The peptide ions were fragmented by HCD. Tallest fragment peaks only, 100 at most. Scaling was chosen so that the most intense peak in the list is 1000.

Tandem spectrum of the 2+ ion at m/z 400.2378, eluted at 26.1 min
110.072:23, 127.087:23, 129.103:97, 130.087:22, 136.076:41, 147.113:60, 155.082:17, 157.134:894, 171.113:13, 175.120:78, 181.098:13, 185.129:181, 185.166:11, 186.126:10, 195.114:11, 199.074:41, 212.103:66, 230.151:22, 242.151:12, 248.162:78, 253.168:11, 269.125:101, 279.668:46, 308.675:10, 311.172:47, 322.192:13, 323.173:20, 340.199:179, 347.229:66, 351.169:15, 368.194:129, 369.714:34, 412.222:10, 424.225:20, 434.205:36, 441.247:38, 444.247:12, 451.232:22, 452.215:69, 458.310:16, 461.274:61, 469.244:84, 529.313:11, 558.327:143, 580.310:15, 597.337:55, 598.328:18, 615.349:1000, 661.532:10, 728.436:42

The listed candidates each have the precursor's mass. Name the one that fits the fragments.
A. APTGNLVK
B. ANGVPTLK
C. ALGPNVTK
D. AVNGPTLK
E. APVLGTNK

Answer: C
Match counts for b and y ions: 2 for A, 2 for B, 10 for C, 3 for D and 2 for E.

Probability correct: 99%
Explained peaks:
147.113 y(1)
248.162 y(2)
347.229 y(3)
461.274 y(4)
558.327 y(5)
279.668 y(5)(2+)
615.349 y(6)
728.436 y(7)
185.129 b(2)
242.151 b(3)
129.103 y(1)-H2O
130.087 y(1)-NH3
230.151 y(2)-H2O
444.247 y(4)-NH3
597.337 y(6)-H2O
598.328 y(6)-NH3
157.134 a(2)
127.087 int GP-CO
155.082 int GP
171.113 int LG
212.103 int PN
269.125 int GPN
311.172 int PNV
368.194 int GPNV
412.222 int PNVT